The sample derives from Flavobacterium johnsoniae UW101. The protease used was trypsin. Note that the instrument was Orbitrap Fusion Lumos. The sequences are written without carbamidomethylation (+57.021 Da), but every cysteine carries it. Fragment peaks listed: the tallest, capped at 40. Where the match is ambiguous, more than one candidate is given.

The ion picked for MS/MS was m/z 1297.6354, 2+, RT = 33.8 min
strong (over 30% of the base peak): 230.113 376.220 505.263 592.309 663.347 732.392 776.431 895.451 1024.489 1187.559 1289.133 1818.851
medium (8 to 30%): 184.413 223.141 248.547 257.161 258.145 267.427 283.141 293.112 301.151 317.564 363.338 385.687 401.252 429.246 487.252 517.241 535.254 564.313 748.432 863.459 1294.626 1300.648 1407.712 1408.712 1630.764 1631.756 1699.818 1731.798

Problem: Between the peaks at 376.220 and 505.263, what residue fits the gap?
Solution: The two peaks differ by 129.043; this matches glutamate (E), residue mass 129.043.

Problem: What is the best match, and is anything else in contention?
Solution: KAGTAYAISTNTDIYEYNLETQK
Posterior probability: 0.99

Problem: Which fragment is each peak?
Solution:
230.113: internal TQ
257.161: b3
258.145: y2-NH3
293.112: internal YE
301.151: internal AGTA
376.220: y3
401.252: a5
429.246: b5
487.252: y4-H2O
505.263: y4
564.313: a6
592.309: b6
663.347: b7
732.392: y6
748.432: a8
776.431: b8
863.459: b9
895.451: y7
1024.489: y8
1187.559: y9
1289.133: precursor-NH3^2+
1294.626: b13
1300.648: y10
1407.712: b14
1408.712: b14 13C
1630.764: y13
1631.756: y13 13C
1699.818: b16
1731.798: y14
1818.851: y15

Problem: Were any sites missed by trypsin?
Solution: Yes: after K1 (1 in all).